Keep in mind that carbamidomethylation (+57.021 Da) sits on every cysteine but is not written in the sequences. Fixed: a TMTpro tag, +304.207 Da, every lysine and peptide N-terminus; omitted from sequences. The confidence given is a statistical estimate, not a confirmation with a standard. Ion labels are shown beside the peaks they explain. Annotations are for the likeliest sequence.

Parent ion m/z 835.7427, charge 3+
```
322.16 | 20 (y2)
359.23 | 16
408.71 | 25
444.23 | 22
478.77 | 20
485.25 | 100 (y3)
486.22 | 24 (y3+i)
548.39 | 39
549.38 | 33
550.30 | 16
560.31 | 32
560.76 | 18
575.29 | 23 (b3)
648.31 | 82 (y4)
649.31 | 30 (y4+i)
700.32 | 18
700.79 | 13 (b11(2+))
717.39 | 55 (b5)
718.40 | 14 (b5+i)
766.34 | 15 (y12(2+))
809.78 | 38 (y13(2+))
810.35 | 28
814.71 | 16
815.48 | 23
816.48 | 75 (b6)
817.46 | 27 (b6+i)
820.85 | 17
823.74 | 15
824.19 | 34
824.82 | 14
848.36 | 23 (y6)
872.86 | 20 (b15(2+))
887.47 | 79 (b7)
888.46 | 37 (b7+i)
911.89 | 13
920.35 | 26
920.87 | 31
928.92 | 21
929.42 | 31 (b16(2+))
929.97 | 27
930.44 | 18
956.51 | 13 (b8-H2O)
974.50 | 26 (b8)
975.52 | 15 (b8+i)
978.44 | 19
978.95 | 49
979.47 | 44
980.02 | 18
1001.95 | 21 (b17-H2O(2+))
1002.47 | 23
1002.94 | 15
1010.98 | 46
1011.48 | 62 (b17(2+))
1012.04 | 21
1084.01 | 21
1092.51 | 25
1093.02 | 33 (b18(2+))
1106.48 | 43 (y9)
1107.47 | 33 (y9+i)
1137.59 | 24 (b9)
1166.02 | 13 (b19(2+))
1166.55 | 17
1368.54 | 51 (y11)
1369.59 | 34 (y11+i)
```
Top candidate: AAQAAVASYN(+0.98)M(+15.99)GSNSLYYFR, 75%; or AAQAAVASYNM(+15.99)GSN(+0.98)SLYYFR, 20%
The doubt is over which residue is modified.
Observed mass: 2504.206 Da

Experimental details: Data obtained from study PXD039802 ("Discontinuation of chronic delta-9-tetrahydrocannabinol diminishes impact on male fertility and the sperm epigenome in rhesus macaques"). organism=Macaca mulatta. The sample: run type: fraction series; material: seminal fluid; mixed conditions: pre-THC, moderate THC, heavy THC and post-discontinuation samples plus pooled reference. Proteins were subjected to digestion with trypsin. Analysis was carried out on Orbitrap Fusion. Fragments were measured at unit resolution, so match them within 0.5 m/z.